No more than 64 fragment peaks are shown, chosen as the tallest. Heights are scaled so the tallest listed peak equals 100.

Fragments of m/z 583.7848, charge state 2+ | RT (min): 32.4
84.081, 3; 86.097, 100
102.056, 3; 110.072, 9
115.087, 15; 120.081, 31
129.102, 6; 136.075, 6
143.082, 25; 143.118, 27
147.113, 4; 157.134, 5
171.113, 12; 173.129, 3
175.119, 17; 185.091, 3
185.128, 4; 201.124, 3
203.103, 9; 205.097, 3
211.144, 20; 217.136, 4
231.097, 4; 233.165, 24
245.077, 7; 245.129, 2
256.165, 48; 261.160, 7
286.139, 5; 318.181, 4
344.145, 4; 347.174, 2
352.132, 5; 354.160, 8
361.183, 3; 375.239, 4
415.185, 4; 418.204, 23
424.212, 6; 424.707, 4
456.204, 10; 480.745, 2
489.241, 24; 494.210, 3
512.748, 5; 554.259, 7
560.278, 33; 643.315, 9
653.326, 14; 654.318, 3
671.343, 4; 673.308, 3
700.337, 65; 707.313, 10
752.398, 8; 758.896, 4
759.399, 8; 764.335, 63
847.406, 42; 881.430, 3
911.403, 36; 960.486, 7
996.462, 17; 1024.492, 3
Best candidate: AALFGM[+15.9949]AAGGER - firm
PTMs: oxidation on M6
Matched intensity: 74%
Backbone bonds with an ion: 9 of 11
Species: Frankia alni
Stretches of unproven order: G10-E11
Peak annotations: 175.119 y1 | 361.183 y3 | 418.204 y4 | 489.241 y5 | 560.278 y6 | 707.313 y7 | 354.160 y7++ | 764.335 y8 | 911.403 y9 | 456.204 y9++ | 1024.492 y10 | 512.748 y10++ | 143.082 b2 | 256.165 b3 | 643.315 y7-CH4SO | 700.337 y8-CH4SO | 847.406 y9-CH4SO | 960.486 y10-CH4SO | 480.745 y10-CH4SO++ | 115.087 a2 | 157.134 int AL-CO | 185.128 int AL | 205.097 int FG | 233.165 int LF-CO | 261.160 int LF | 318.181 int LFG | 352.132 int FGM[+15.9949] | 86.097 imm. L/I | 102.056 imm. E | 120.081 imm. F

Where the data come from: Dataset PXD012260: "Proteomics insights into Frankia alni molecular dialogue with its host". Species sampled: Frankia alni ACN14a. Conditions of this sample: strain: ACN14a. Proteolysis was carried out with trypsin. Analysis was carried out on Q Exactive.